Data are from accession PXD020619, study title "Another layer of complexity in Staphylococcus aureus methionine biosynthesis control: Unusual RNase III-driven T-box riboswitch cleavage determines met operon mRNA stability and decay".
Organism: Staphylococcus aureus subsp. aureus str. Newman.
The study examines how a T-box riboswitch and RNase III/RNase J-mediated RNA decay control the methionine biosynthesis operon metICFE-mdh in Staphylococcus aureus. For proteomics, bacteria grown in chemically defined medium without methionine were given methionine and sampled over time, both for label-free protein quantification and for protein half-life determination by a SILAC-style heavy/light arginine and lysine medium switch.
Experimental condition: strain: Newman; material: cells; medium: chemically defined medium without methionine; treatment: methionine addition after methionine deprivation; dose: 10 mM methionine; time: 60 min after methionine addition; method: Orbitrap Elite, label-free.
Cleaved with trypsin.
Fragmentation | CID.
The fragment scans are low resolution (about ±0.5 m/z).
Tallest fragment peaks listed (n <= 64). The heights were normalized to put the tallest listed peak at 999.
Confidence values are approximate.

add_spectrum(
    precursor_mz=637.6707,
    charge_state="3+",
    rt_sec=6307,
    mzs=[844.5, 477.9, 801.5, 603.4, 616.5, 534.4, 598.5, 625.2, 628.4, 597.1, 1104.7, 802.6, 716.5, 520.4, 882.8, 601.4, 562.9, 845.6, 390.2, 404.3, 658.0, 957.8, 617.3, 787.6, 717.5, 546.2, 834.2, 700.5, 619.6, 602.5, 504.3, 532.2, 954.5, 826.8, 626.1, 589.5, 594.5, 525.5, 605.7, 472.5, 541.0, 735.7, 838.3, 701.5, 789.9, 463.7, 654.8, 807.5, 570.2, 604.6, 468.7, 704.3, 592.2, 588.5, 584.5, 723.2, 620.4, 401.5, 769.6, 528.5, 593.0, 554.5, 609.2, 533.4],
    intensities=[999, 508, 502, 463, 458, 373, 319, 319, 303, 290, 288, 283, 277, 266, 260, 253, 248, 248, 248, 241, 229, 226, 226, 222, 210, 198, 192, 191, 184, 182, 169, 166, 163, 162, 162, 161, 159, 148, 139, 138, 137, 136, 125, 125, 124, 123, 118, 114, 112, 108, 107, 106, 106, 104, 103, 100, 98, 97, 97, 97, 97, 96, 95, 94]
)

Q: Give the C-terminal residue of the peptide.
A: Lysine [K].

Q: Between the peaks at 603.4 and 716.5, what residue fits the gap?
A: They sit 113.1 apart, and that matches leucine or isoleucine (L/I) (residue mass 113.1).

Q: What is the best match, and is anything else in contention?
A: M(+15.99)PNTHPLFIGAIVDEIK - confident

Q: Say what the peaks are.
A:
mz,ion
404.3,b(7)^2
477.9,b(8)^2
504.3,y(4)
534.4,b(9)^2
562.9,b(10)^2
598.5,b(11)^2
603.4,y(5)
604.6,y(5) isotope
658.0,y(12)^2
716.5,y(6)
787.6,y(7)
807.5,b(7)
826.8,b(15)^2
834.2,y(15)^2
844.5,y(8)
845.6,y(8) isotope
954.5,b(8)
1104.7,y(10)

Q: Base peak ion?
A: m/z 844.5 is due to y(8), that is, the last 8 residues (GAIVDEIK), charge 1+.

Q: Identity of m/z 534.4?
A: Peak at m/z 534.4, assigned b(9)^2: the first 9 residues (MPNTHPLFI), charge 2+.

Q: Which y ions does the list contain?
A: y4, y5, y6, y7, y8, y10, y12 and y15.

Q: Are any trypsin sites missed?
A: It has none.